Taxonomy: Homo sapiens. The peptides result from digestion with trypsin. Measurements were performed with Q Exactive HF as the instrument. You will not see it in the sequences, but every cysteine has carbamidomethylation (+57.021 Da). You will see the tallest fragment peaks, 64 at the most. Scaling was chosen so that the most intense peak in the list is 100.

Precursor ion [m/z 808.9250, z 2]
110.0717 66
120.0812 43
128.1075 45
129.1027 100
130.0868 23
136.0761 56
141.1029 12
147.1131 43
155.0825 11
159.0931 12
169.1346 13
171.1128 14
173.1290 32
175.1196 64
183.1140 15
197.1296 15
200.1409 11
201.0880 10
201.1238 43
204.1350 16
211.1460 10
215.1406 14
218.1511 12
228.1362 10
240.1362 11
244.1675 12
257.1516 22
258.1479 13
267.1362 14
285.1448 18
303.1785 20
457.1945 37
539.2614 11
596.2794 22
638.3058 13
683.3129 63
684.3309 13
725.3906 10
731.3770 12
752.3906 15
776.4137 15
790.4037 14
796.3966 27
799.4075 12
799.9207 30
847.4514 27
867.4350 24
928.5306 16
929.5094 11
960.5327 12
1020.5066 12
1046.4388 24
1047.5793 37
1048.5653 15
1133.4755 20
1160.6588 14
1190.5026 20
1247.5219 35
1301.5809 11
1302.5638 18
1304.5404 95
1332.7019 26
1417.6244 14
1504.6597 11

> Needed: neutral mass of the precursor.
1615.835 Da, from (m/z − 1.00728) × 2.

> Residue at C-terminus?
That is lysine (K).

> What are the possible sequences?
(+42.01)-LEGDLSLADKDVTAK (prob. 0.90)

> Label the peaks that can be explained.
| m/z | ion |
|---|---|
| 128.1075 | a(1) |
| 129.1027 | y(1)-H2O |
| 130.0868 | y(1)-NH3 |
| 147.1131 | y(1) |
| 200.1409 | y(2)-H2O |
| 201.1238 | y(2)-NH3 |
| 218.1511 | y(2) |
| 257.1516 | a(2) |
| 267.1362 | b(2)-H2O |
| 285.1448 | b(2) |
| 457.1945 | b(4) |
| 731.3770 | y(14)++ |
| 752.3906 | b(7)-H2O |
| 776.4137 | y(7) |
| 799.9207 | prec-H2O++ |
| 847.4514 | y(8) |
| 960.5327 | y(9) |
| 1047.5793 | y(10) |
| 1160.6588 | y(11) |
| 1332.7019 | y(13) |

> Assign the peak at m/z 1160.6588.
m/z 1160.6588: y(11), the last 11 residues (LSLADKDVTAK), charge 1+.

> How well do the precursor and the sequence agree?
The error is +3.1 ppm relative to the theoretical m/z of 808.9225.

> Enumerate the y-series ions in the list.
y1, y2, y7, y8, y9, y10, y11, y13 and y14.

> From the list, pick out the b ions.
b2 and b4.